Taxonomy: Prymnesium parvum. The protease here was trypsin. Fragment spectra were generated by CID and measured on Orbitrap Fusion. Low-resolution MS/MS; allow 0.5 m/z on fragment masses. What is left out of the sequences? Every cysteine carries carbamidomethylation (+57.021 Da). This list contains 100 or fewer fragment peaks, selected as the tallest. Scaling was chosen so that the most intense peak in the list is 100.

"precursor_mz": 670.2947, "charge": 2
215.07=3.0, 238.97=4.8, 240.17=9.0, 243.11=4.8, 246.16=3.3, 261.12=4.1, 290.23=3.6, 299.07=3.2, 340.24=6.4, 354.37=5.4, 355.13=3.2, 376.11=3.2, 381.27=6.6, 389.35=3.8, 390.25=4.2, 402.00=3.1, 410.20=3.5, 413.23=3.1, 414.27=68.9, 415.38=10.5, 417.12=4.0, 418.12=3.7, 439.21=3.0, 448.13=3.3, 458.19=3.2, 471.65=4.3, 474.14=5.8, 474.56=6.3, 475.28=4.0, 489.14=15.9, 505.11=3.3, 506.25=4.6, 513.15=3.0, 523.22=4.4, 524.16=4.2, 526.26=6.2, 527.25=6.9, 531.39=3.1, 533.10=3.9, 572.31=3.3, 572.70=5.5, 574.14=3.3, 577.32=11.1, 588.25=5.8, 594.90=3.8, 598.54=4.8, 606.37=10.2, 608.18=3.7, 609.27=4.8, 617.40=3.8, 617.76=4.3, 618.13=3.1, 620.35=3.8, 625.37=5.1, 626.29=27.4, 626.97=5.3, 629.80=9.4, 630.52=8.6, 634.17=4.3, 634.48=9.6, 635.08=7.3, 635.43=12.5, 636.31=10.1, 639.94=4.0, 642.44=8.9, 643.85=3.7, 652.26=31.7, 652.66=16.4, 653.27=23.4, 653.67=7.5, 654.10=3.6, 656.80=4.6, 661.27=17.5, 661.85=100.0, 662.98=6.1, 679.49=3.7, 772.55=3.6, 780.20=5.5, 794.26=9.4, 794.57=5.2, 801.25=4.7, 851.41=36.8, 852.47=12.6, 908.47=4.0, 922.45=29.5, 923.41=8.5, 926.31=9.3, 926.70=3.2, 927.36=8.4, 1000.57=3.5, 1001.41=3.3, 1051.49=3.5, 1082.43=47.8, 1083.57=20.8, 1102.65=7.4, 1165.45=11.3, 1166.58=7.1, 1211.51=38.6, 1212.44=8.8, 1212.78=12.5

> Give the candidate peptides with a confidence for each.
KECAGCGYPAAR (secure, 99%)

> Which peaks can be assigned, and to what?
{"b2-H2O": 240.17, "y2": 246.16, "a3": 390.25, "y4": 414.27, "y4 iso1": 415.38, "b4": 489.14, "y5": 577.32, "y11^2+": 606.37, "y6-NH3": 617.40, "y6": 634.48, "prec-H2O^2+": 661.27, "y7": 794.26, "y8": 851.41, "y8 iso1": 852.47, "y9": 922.45, "y9 iso1": 923.41, "b8": 926.31, "y10": 1082.43, "y10 iso1": 1083.57, "b11": 1165.45, "b11 iso1": 1166.58, "y11": 1211.51, "y11 iso1": 1212.44}

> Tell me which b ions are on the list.
b4, b8 and b11.

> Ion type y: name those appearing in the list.
y2, y4, y5, y6, y7, y8, y9, y10 and y11.